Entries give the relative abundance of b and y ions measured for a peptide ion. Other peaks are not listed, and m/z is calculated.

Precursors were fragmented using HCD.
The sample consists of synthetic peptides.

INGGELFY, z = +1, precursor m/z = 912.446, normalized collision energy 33
182.081, 8 [y1]
228.134, 40 [b2]
285.156, 17 [b3]
329.150, 41 [y2]
342.177, 17 [b4]
471.220, 100 [b5]
584.304, 14 [b6]

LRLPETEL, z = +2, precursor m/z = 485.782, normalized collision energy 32
132.102, 67 [y1]
261.145, 4 [y2]
270.192, 21 [b2]
305.190, 3 [b5^2]
355.713, 6 [b6^2]
362.192, 4 [y3]
383.277, 25 [b3]
420.235, 2 [b7^2]
480.329, 2 [b4]
588.288, 3 [y5]
609.372, 74 [b5]
701.372, 3 [y6]
710.420, 57 [b6]
839.462, 100 [b7]
857.473, 4 [y7]

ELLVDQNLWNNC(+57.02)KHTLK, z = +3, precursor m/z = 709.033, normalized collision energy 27
147.113, 19 [y1]
243.134, 31 [b2]
260.197, 8 [y2]
356.218, 8 [b3]
361.245, 4 [y3]
498.303, 8 [y4]
600.801, 4 [y9^2]
657.343, 8 [y10^2]
714.364, 12 [y11^2]
778.394, 15 [y12^2]
835.907, 100 [y13^2]
885.441, 54 [y14^2]
941.983, 38 [y15^2]
1200.594, 4 [y9]

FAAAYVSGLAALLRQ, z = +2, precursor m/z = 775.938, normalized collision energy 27
147.076, 6 [y1]
219.113, 20 [b2]
290.150, 39 [b3]
303.178, 13 [y2]
361.187, 27 [b4]
416.262, 14 [y3]
524.250, 24 [b5]
529.346, 14 [y4]
595.848, 1 [y11^2]
600.383, 23 [y5]
623.319, 18 [b6]
671.420, 30 [y6]
702.904, 3 [b14^2]
710.351, 4 [b7]
767.372, 3 [b8]
784.504, 9 [y7]
841.525, 43 [y8]
880.456, 5 [b9]
928.557, 100 [y9]
951.493, 4 [b10]
1022.531, 3 [b11]
1027.626, 57 [y10]
1135.615, 2 [b12]
1190.689, 39 [y11]
1261.726, 12 [y12]
1332.763, 7 [y13]
1404.800, 4 [b14]